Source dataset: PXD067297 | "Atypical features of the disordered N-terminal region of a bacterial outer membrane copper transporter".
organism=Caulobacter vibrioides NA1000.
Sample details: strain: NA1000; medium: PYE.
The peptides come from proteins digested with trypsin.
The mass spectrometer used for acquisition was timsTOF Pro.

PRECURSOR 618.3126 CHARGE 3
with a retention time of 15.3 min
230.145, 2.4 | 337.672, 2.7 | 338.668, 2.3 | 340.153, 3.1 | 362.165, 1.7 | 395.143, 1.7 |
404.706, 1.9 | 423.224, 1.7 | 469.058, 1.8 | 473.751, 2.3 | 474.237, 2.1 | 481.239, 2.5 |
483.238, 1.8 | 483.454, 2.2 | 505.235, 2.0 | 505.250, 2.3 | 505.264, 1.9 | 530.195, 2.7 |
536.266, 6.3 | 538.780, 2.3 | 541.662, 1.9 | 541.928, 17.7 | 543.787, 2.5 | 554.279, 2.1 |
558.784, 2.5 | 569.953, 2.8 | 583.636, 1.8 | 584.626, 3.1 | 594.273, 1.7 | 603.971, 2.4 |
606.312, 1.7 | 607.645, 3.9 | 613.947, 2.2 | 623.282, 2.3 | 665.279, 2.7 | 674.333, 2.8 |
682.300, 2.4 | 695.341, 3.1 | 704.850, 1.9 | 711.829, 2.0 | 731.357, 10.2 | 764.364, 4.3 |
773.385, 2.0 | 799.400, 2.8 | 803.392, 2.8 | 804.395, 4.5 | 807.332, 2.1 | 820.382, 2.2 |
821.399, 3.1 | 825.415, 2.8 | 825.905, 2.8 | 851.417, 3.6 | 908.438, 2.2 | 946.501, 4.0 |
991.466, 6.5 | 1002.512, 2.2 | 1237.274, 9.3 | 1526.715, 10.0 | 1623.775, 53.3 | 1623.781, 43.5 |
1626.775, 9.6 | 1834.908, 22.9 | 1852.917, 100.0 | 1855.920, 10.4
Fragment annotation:
674.333 y6
337.672 y6++
731.357 y7
1002.512 y10
695.341 y13++
1526.715 y14
1623.781 y15
541.928 y15+++
584.626 y16+++
230.145 b2
851.417 b7
908.438 b8
505.250 b9++
825.415 b15++
606.312 y12-H2O++
803.392 y15-H2O++
991.466 b9-H2O
1852.917 p
Best hit: TKPHC[Carbamidomethyl]NIGTIGHVD[Dehydrated]HGK
Confidence: fair
Close rivals: -